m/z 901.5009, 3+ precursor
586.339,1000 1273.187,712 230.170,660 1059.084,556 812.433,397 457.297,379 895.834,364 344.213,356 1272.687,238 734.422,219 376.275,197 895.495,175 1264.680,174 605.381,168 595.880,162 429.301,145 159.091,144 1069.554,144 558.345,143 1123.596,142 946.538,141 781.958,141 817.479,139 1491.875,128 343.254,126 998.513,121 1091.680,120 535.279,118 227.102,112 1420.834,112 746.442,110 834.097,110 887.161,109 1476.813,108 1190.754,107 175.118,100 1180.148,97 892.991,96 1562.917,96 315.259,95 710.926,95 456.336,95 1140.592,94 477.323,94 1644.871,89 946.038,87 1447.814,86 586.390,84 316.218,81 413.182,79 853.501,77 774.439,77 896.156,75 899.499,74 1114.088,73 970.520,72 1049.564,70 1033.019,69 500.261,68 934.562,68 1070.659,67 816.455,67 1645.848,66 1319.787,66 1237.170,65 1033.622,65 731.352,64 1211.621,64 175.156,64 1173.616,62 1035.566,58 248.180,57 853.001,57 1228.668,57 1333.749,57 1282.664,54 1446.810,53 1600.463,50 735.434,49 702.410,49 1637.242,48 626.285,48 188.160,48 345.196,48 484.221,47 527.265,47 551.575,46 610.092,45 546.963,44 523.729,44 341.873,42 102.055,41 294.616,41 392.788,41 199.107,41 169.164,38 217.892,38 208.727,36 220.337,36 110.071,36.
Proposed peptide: (+229.16)-NLEPEWAAAATEVK(+229.16)EQTK(+229.16)
Posterior probability: 0.99
Modifications: a TMT 6/10/11-plex tag on the N-terminus, a TMT 6/10/11-plex tag on K14 and a TMT 6/10/11-plex tag on K18 | Formula: C112[13C]12H199N26[15N]3O37 | Matched intensity: 64% | Bonds covered: 16 of 17 | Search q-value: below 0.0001 | Taxon: Felis catus | Precursor neutral mass: 2701.481 Da
Peak assignments:
y1	376.28
y2	477.32
y3	605.38
y4	734.42
y5	1091.68
y6	1190.75
y6(2+)	595.88
y7	1319.79
y8	1420.83
y8(2+)	710.93
y9	1491.88
y9(2+)	746.44
y10	1562.92
y10(2+)	781.96
y11(2+)	817.48
y12(2+)	853.00
y13(2+)	946.04
y15(2+)	1059.08
y16(2+)	1123.60
y17(2+)	1180.15
b1	344.21
b2	457.30
b3	586.34
b5	812.43
b6	998.51
b7	1069.55
b8	1140.59
b9	1211.62
b10	1282.66
b15(2+)	1049.56
y8-NH3(2+)	702.41
a1	316.22
a2	429.30
a3	558.35
a6	970.52
parent-H2O(3+)	895.50
parent-NH3(3+)	895.83
int EP-CO	199.11
int EP	227.10
int PEW	413.18
int PEWA	484.22
Imm-E	102.06
Imm-W	159.09
tag ion	230.17
y12(2+)+i	853.50
y13(2+)+i	946.54

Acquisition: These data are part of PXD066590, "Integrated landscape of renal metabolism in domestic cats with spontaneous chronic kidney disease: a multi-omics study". The specimen is from Felis catus. The digest was prepared with trypsin. Spectrometer: Orbitrap Fusion Lumos.